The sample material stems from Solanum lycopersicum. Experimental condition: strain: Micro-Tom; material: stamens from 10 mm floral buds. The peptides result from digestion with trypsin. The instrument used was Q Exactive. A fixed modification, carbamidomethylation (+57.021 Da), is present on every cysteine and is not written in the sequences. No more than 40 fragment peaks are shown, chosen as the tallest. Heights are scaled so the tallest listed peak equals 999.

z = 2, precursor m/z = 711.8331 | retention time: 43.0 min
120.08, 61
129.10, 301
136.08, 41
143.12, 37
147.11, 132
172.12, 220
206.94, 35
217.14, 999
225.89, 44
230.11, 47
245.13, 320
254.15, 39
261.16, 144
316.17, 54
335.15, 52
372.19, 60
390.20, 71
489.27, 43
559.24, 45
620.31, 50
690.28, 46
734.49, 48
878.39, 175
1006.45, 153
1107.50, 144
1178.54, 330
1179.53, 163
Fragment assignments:
| m/z | ion |
|---|---|
| 129.10 | y1-H2O |
| 147.11 | y1 |
| 217.14 | a2 |
| 230.11 | TQ internal |
| 245.13 | b2 |
| 261.16 | y2 |
| 316.17 | b3 |
| 372.19 | y3-H2O |
| 390.20 | y3 |
| 489.27 | y4 |
| 620.31 | y5 |
| 878.39 | y7 |
| 1006.45 | y8 |
| 1107.50 | y9 |
| 1178.54 | y10 |
Candidates, best first: {"MIATQEEMVENK": "99%"}
Calculated monoisotopic mass: 1421.6531 Da | Explained intensity: 78% | Cleavages seen: 9 of 11 | Protein match: NADH dehydrogenase [ubiquinone] 1 beta subcomplex subunit 7 (LOC101255084, A0A3Q7FZJ2) | Location: 10-21 | Precursor neutral mass: 1421.652 Da